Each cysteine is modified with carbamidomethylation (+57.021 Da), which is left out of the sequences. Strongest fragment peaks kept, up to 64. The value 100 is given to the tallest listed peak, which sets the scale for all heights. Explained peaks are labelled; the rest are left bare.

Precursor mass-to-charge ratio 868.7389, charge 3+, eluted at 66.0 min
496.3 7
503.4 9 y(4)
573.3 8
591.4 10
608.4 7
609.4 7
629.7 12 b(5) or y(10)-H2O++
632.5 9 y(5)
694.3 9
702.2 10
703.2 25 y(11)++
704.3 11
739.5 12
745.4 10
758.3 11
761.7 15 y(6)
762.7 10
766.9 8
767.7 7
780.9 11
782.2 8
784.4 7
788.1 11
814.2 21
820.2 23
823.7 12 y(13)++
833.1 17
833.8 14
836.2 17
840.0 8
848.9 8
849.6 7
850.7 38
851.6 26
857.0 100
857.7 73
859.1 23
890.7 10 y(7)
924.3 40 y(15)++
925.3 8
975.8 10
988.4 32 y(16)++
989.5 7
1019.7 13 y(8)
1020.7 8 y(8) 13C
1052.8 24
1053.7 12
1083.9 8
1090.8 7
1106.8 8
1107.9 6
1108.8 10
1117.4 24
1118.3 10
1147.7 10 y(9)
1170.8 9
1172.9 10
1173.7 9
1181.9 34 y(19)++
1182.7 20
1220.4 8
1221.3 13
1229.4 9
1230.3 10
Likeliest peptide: QLEEEKN[+0.9840]SLQEQQEEEEEARK
Assignment confidence: 0.40
Alternative assignments: QLEEEKNSLQEQ[+0.9840]QEEEEEARK (confidence 0.25); QLEEEKNSLQ[+0.9840]EQQEEEEEARK (confidence 0.15); QLEEEKNSLQEQQ[+0.9840]EEEEEARK (confidence 0.10)
These differ only in where the modification sits.
From protein: Myosin-10 (MYH10, P35580)
Protein's organism: Homo sapiens
Observed mass: 2603.195 Da

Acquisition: Biological source: Homo sapiens. Sample details: material: carotid atherosclerotic plaque tissue; clinical group: carotid atherosclerosis; method: SDS-PAGE in-gel tryptic digest, label-free LC-MS/MS; fraction: gel band 2. Protease: trypsin. Dissociation method: CID. Fragment m/z values are accurate only to about 0.5.